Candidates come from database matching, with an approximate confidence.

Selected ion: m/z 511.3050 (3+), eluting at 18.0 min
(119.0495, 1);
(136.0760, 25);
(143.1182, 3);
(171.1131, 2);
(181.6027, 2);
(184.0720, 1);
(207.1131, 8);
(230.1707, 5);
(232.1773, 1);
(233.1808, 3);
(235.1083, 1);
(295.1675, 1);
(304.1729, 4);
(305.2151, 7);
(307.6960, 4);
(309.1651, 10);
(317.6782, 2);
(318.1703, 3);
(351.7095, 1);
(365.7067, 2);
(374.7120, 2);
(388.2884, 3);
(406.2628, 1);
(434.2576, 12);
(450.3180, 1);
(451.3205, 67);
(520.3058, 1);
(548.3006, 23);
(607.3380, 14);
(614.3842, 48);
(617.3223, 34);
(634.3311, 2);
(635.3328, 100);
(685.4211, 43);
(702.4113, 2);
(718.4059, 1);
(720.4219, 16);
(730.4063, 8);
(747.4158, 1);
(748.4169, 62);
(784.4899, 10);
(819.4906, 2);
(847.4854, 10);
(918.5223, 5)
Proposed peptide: (+304.21)-ENSLVAYK(+304.21), probability 0.99
Modified residues: a TMTpro tag on the N-terminus and a TMTpro tag on K8 | Chemical formula: C57[13C]14H116N12[15N]4O20 | Theoretical neutral mass: 1530.8903 Da | Matched intensity: 91% | Protein: 14-3-3 protein epsilon (Ywhae, P62259) | Order not fixed by the main ion series: none
Fragment annotation: immonium Y = 136.0760 | int VA-CO = 143.1182 | int VA = 171.1131 | int AY-CO = 207.1131 | int AY = 235.1083 | whole tag = 305.2151 | y2++ = 307.6960 | a1 = 406.2628 | b1 = 434.2576 | y1 = 451.3205 | a2 = 520.3058 | b2 = 548.3006 | a3 = 607.3380 | y2 = 614.3842 | b3-H2O = 617.3223 | b3 = 635.3328 | y3 = 685.4211 | a4 = 720.4219 | b4-H2O = 730.4063 | b4 = 748.4169 | y4 = 784.4899 | a5 = 819.4906 | b5 = 847.4854 | b6 = 918.5223

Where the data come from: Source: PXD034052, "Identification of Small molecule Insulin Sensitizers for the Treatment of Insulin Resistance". Sample source (organism): Mus musculus. Sample conditions: multiplex: pooled TMTpro-16plex channels of mixed experimental conditions. The digest was prepared with trypsin. MS2 spectra: HCD, acquired on Orbitrap Eclipse.